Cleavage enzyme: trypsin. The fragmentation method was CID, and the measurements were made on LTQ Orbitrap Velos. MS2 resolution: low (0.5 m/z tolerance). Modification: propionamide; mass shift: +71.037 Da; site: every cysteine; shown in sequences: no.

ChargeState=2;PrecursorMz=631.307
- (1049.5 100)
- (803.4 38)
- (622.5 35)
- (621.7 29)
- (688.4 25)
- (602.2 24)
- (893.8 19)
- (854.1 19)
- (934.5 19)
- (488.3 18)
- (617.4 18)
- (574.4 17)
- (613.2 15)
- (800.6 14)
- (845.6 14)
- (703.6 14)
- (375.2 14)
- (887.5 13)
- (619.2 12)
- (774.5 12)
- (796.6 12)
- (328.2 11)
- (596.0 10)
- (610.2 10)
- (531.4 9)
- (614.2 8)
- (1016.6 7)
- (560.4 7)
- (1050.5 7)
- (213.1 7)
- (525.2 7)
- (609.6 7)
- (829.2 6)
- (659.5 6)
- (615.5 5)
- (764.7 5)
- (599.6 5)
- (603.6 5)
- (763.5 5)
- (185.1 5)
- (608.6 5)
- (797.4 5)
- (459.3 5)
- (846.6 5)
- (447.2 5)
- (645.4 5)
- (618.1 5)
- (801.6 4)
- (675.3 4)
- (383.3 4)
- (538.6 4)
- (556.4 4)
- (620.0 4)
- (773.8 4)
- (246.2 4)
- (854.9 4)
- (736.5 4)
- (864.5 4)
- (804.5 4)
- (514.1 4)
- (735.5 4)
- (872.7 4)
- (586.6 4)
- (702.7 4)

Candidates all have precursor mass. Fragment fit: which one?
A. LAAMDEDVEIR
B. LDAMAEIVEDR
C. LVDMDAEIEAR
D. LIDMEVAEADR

Answer C: LVDMDAEIEAR. In terms of matched b and y ions, the counts are 3 for A, 1 for B, 17 for C and 2 for D.

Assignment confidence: very strong
Peak annotations:
- y9, 1049.5
- y7, 803.4
- p-H2O++, 622.5
- y6, 688.4
- y8, 934.5
- y4, 488.3
- y5, 617.4
- b5, 574.4
- y3, 375.2
- b8, 887.5
- b7, 774.5
- b3, 328.2
- b9, 1016.6
- y9 isotope, 1050.5
- b2, 213.1
- b4, 459.3
- b6, 645.4
- b5-H2O, 556.4
- y2, 246.2
- y7 isotope, 804.5